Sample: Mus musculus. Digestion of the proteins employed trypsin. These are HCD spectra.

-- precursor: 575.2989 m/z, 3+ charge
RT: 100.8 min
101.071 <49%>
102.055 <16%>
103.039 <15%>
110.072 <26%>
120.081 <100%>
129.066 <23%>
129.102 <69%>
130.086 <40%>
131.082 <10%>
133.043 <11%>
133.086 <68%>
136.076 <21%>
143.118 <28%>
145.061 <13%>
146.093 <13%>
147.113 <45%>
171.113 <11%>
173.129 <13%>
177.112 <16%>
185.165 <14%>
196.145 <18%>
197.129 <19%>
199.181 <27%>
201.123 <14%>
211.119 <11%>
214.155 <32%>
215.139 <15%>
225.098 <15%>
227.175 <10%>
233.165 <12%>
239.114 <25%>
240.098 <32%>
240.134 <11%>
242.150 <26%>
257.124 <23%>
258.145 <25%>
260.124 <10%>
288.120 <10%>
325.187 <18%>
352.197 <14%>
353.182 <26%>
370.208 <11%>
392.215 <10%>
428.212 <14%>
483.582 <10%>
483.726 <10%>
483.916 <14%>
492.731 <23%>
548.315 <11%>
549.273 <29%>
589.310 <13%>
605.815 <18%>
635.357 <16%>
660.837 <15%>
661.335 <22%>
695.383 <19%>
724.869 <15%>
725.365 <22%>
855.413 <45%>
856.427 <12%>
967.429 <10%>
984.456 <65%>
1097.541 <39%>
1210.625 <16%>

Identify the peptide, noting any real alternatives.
{"SGIQQIIEC[+57.0215]FRSGTK": "near certain"}

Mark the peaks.
147.11 [y(1) +K], 392.22 [y(4) +SGT], 548.32 [y(5) +R], 695.38 [y(6) +F], 855.41 [y(7) +C[+57.0215]], 428.21 [y(7)++], 984.46 [y(8) +E], 492.73 [y(8)++], 1097.54 [y(9) +I], 549.27 [y(9)++], 1210.63 [y(10) +I], 605.82 [y(10)++], 145.06 [b(2) +SG], 258.15 [b(3) +I], 129.10 [y(1)-H2O], 130.09 [y(1)-NH3], 967.43 [y(8)-NH3], 483.73 [y(8)-H2O++], 660.84 [y(11)-H2O++], 661.34 [y(11)-NH3++], 724.87 [y(12)-H2O++], 725.37 [y(12)-NH3++], 240.13 [b(3)-H2O], 143.12 [internal GI-CO], 171.11 [internal GI], 199.18 [internal II-CO], 214.16 [internal IQ-CO], 227.18 [internal II], 242.15 [internal IQ], 257.12 [internal QQ], 370.21 [internal IQQ], 101.07 [imm. Q], 102.06 [imm. E], 120.08 [imm. F], 133.04 [imm. C(cam)]

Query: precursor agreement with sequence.
The m/z should be 575.2980 in theory, so the error is +1.5 ppm.